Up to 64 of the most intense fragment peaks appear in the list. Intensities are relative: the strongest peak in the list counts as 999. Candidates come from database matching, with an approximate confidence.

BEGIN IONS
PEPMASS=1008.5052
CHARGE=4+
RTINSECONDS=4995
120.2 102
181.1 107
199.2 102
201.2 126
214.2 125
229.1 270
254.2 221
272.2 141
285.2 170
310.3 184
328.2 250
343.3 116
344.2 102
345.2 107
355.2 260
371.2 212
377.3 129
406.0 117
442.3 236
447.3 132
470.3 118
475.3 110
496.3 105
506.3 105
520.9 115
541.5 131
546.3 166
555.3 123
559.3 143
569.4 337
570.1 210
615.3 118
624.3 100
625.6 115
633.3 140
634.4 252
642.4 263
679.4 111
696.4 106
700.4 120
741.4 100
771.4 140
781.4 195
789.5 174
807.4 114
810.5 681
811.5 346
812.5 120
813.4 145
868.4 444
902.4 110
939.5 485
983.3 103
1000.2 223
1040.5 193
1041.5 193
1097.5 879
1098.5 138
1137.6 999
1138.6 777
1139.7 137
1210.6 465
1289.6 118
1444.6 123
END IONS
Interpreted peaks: 371.2 = y3, 442.3 = y4, 541.5 = y5, 642.4 = y6, 810.5 = y8, 406.0 = y8²⁺, 939.5 = y9, 470.3 = y9²⁺, 1137.6 = y11, 569.4 = y11²⁺, 229.1 = b2, 328.2 = b3, 741.4 = b7, 1210.6 = y23-H2O²⁺, 310.3 = b3-H2O, 496.3 = b5-NH3, 201.2 = a2, 520.9 = y10²⁺ or b10²⁺, 1040.5 = b10 or y10, 811.5 = y8+i, 1138.6 = y11+i
Possible peptides:
1) VEVQGDLNNALTQNPEQMNNVAVNSTLPTEPATVAPVR (prob. 0.90)
Calculated mass: 4030.0066 Da
Error: -3.7 ppm
Matched intensity: 48%
Cleavages seen: 10 of 37
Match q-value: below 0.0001

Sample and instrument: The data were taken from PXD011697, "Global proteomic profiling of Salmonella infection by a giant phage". The sample: organism: Salmonella enterica serovar Typhimurium; material: cells; medium: M9CA medium with glucose. Digestion: trypsin. Measurements were performed with Orbitrap Fusion Lumos as the instrument. Fragments were measured at unit resolution, so match them within 0.5 m/z.